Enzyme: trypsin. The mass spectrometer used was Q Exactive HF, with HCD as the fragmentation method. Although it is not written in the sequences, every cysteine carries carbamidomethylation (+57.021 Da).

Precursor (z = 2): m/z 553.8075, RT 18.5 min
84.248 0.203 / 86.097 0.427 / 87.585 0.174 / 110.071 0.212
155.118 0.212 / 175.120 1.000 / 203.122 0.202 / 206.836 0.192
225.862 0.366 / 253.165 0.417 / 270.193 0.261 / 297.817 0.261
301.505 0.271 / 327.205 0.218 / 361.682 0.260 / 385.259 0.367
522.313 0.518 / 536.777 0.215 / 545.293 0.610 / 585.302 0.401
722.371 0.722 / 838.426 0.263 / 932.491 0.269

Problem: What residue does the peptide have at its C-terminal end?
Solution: Arginine, R.

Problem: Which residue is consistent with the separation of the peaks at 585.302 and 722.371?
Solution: A gap of 137.069 fits histidine (H), residue mass 137.059.

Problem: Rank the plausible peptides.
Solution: IRDAEHPLR (0.95)

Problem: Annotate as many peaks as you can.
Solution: imm. L/I 86.097 | imm. H 110.071 | y1 175.120 | b2-NH3 253.165 | b2 270.193 | b6++ 361.682 | y3 385.259 | y4 522.313 | precursor-NH3++ 545.293 | b5 585.302 | b6 722.371 | b8 932.491